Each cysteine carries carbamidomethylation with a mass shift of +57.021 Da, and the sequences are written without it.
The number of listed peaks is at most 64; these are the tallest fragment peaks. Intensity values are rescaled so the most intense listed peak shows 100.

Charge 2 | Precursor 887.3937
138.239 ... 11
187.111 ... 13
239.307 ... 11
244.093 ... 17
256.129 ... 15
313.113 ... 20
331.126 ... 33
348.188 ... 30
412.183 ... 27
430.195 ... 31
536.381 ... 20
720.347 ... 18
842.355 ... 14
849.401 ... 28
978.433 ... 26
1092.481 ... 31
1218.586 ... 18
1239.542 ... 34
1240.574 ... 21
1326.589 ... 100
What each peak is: [(244.093, "b3-H2O"), (331.126, "b4-H2O"), (348.188, "y3"), (430.195, "b5-H2O"), (720.347, "y7"), (849.401, "y8"), (978.433, "y9"), (1092.481, "y10"), (1239.542, "y11"), (1326.589, "y12")]
Best candidate: SSSSVSFNEEGSVESNK
Estimated probability: 90%
Molecular formula: C71H112N20O33; Monoisotopic mass: 1772.7701 Da; Share of listed intensity explained: 67%; Backbone bonds with an ion: 7 of 16

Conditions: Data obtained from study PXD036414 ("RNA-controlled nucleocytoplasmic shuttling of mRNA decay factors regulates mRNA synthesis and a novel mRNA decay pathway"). The sample material stems from Saccharomyces cerevisiae. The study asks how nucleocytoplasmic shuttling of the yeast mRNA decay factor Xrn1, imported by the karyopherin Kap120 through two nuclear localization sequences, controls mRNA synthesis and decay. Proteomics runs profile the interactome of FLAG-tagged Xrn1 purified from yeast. The sample: treatment: anti-FLAG pull-down (bait Xrn1-FLAG); extract: SDS-PAGE in-gel tryptic digest. Protease: trypsin. Mass spectrometer Q Exactive, fragmentation HCD.